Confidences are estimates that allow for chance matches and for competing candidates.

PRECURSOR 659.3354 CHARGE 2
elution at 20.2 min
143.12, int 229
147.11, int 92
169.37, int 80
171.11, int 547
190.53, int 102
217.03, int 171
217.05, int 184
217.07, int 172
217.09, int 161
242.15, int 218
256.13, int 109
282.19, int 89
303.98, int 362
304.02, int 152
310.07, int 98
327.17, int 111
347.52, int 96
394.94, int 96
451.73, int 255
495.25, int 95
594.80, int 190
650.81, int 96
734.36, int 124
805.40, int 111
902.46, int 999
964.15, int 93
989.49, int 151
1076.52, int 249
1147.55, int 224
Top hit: VAASSPAASNSEVK
Assignment confidence: 0.99
Modifications: none
Precursor mass error: -0.7 ppm
Share of listed intensity explained: 62%
Cleavages seen: 7 of 13
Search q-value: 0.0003
From protein: Calmodulin regulated spectrin associated protein family member 3 (CAMSAP3, E1BPZ9)
Position in protein: 576-589
Organism: Bos taurus
Residues whose order the peaks leave open: V1-A2, A8-V13
Explained peaks: a2 at 143.12 | y1 at 147.11 | b2 at 171.11 | b3 at 242.15 | internal SPA at 256.13 | internal SPAA at 327.17 | y9^2+ at 451.73 | y10^2+ at 495.25 | y7 at 734.36 | y8 at 805.40 | y9 at 902.46 | y10 at 989.49 | y11 at 1076.52 | y12 at 1147.55

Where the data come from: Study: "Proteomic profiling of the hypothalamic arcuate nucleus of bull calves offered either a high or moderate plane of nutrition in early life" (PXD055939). The sample analysed here came from Bos taurus. The sample: material: hypothalamic arcuate nucleus. Digestion was done with trypsin. MS instrument: Q Exactive HF | fragmentation: HCD.